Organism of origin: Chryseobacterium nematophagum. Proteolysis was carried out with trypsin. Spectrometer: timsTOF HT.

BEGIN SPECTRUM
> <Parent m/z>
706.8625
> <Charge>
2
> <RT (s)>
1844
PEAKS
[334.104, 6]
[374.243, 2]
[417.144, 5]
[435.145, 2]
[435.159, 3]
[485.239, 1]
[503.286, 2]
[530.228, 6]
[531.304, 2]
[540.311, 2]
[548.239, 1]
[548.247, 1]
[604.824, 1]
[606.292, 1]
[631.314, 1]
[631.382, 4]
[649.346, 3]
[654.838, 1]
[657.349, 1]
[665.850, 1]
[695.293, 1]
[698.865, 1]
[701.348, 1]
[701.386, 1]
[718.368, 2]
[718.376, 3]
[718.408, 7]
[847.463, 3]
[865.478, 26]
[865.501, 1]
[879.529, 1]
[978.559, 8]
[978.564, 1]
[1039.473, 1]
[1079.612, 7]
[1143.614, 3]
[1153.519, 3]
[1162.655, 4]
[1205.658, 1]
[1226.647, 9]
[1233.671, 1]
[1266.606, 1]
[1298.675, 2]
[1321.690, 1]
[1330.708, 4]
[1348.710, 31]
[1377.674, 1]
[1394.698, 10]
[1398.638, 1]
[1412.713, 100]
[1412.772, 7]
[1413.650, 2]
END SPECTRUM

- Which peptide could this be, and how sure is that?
  1. DAM(ox)TIFSKQ(deam)NLK | secure

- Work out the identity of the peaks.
  374.24 = y(3), 503.29 = y(4), 631.38 = y(5), 718.41 = y(6), 865.48 = y(7), 978.56 = y(8), 1079.61 = y(9), 540.31 = y(9) 2+, 1226.65 = y(10), 649.35 = y(11) 2+, 334.10 = b(3), 435.16 = b(4), 548.24 = b(5), 1039.47 = b(9), 1153.52 = b(10), 1266.61 = b(11), 701.39 = y(6)-NH3, 847.46 = y(7)-H2O, 531.30 = y(9)-H2O 2+, 1162.66 = y(10)-CH4SO, 604.82 = y(10)-H2O 2+, 417.14 = b(4)-H2O, 530.23 = b(5)-H2O, 631.31 = b(6)-CH4SO, 1412.71 = prec

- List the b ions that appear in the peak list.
  b3, b4, b5, b9, b10 and b11.

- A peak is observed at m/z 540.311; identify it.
  Ion: y(9) 2+. m/z: 540.311. Corresponds to the last 9 residues (TIFSKQNLK), charge 2+.